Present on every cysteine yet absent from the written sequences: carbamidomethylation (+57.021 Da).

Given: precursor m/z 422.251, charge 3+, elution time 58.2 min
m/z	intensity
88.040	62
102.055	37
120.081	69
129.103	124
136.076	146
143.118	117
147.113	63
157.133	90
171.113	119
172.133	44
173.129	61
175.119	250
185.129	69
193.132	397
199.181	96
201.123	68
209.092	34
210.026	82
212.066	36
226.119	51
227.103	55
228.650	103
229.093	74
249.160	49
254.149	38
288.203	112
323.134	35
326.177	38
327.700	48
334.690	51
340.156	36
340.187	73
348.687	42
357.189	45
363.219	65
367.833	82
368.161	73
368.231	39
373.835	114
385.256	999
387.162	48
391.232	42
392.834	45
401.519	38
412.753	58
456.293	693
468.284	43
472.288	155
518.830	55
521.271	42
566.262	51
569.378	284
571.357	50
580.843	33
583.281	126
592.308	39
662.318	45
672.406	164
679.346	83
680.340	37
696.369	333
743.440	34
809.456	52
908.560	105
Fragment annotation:
immonium E	102.055
LA-CO internal	157.133
y1+	175.119
LA internal	185.129
y3++	193.132
PE-H2O internal	209.092
b2-NH3+	212.066
PE internal	227.103
y4++	228.650
b2+	229.093
y2+	288.203
PEL internal	340.187
b6++	348.687
b3+	357.189
y3-NH3+	368.231
y3+	385.256
y4+	456.293
KPEL internal	468.284
y9++	518.830
b5-NH3+	566.262
y5+	569.378
b5+	583.281
b6-NH3+	679.346
b6+	696.369
b7+	809.456
y8+	908.560
Peptide matches:
1. NNKPELLAPLR - 0.99
Theoretical neutral mass: 1263.7299 Da; Cleavages seen: 8 of 10; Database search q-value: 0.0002; Source protein: Large ribosomal subunit protein eL21 (WBGene00092054, A0A454XQ55); Protein's organism: Pristionchus pacificus

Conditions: Species listed for the study: Caenorhabditis briggsae and Pristionchus pacificus. Gravid adult lysate immunoprecipitation; short SDS-PAGE run, in-gel trypsin digestion, StageTip desalting; nano-LC C18 94 min gradient on Q Exactive Plus, top 10 data-dependent acquisition, label-free quantification with MaxQuant. The sample: material: whole animals (gravid adults); genotype: wild type; treatment: IgG control (rabbit IgG); time: adult; extract: immunoprecipitation. Digestion enzyme: trypsin. The mass spectrometer used was Q Exactive Plus, with HCD as the fragmentation method.